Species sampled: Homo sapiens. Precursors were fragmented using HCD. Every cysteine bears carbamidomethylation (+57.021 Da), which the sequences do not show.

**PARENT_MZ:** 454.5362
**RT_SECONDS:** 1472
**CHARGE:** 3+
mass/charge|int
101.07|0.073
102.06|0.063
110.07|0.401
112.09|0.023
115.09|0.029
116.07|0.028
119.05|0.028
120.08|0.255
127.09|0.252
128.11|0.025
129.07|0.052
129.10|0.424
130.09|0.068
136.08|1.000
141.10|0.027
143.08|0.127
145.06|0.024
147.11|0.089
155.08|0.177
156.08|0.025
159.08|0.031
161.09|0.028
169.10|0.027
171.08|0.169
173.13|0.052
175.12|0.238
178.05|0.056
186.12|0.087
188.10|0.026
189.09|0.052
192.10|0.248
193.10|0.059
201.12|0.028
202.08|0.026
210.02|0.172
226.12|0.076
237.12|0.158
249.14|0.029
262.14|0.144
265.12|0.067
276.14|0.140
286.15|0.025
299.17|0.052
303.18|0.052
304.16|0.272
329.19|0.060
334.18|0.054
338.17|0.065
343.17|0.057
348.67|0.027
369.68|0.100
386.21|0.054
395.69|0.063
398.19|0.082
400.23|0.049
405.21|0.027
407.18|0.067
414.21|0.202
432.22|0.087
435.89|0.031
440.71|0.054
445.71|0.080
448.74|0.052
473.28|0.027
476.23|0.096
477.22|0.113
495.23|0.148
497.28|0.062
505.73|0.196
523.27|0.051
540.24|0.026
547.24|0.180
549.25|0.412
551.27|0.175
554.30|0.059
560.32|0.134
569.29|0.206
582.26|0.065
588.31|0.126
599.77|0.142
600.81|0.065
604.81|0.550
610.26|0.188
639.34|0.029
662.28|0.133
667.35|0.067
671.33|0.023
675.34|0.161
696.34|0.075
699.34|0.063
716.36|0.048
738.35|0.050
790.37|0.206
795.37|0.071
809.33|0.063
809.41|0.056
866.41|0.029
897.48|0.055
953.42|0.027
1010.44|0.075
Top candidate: YTSGYDDKQER
Match confidence: very strong, 99%
Mods: none
Calculated mass: 1360.5895 Da
Error: -2.0 ppm
Intensity explained: 35%
From protein: Actin-binding LIM protein 1 (ABLIM1, O14639)
Protein's organism: Homo sapiens
Assigned peaks: immonium Y 136.08 | y9++ 549.25 | y2 304.16 | y1 175.12 | y6 790.37 | y3-H2O 414.21 | y8++ 505.73 | y5 675.34 | a2 237.12 | y10++ 599.77 | y4 560.32 | y7++ 477.22 | y3 432.22 | y8 1010.44 | immonium Q 101.07 | b2 265.12 | y5++ 338.17 | y6++ 395.69 | immonium E 102.06 | y7 953.42 | y9-H2O++ 540.24 | y2-H2O 286.15 | immonium R-NH3 112.09